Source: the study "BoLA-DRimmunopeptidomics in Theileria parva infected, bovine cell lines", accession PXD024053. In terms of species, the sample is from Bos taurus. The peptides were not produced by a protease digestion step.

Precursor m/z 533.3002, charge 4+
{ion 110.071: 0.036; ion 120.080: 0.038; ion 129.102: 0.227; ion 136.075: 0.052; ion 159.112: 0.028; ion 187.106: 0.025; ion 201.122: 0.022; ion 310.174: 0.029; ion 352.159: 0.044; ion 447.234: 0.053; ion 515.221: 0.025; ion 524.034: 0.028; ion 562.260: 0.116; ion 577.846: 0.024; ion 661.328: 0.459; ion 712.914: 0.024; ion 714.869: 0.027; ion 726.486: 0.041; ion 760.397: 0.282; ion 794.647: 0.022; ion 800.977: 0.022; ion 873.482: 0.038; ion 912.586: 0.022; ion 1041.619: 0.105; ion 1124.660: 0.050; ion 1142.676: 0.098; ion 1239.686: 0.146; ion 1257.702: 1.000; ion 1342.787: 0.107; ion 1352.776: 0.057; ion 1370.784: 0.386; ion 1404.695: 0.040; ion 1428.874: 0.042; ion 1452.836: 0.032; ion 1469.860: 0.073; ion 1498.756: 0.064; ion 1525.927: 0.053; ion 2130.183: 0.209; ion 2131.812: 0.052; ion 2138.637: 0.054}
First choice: DKKKLISVETDIVVDHYK
Probability correct: 0.99
Alternative assignments: none in contention
Modified residues: none; Share of listed intensity explained: 89%; Bond coverage: 10 of 17; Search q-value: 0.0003; Order not shown by the fragments: D1-I6, S7-V8, Y17-K18
Fragment ions:
{ion 110.071: 0.036 [imm(H)]; ion 120.080: 0.038 [unknown]; ion 129.102: 0.227 [y_1-H2O]; ion 136.075: 0.052 [imm(Y)]; ion 159.112: 0.028 [internal SV-CO]; ion 187.106: 0.025 [internal SV]; ion 201.122: 0.022 [internal IS]; ion 310.174: 0.029 [y_2]; ion 352.159: 0.044 [internal VDH]; ion 447.234: 0.053 [y_3]; ion 515.221: 0.025 [internal VDHY]; ion 524.034: 0.028 [unknown]; ion 562.260: 0.116 [y_4]; ion 577.846: 0.024 [unknown]; ion 661.328: 0.459 [y_5]; ion 712.914: 0.024 [unknown]; ion 714.869: 0.027 [unknown]; ion 726.486: 0.041 [b_6]; ion 760.397: 0.282 [y_6]; ion 794.647: 0.022 [unknown]; ion 800.977: 0.022 [unknown]; ion 873.482: 0.038 [y_7]; ion 912.586: 0.022 [b_8]; ion 1041.619: 0.105 [b_9]; ion 1124.660: 0.050 [b_10-H2O]; ion 1142.676: 0.098 [b_10]; ion 1239.686: 0.146 [b_11-H2O]; ion 1257.702: 1.000 [b_11]; ion 1342.787: 0.107 [a_12]; ion 1352.776: 0.057 [b_12-H2O]; ion 1370.784: 0.386 [b_12]; ion 1404.695: 0.040 [y_12]; ion 1428.874: 0.042 [unknown]; ion 1452.836: 0.032 [b_13-NH3]; ion 1469.860: 0.073 [b_13]; ion 1498.756: 0.064 [unknown]; ion 1525.927: 0.053 [unknown]; ion 2130.183: 0.209 [p]; ion 2131.812: 0.052 [unknown]; ion 2138.637: 0.054 [unknown]}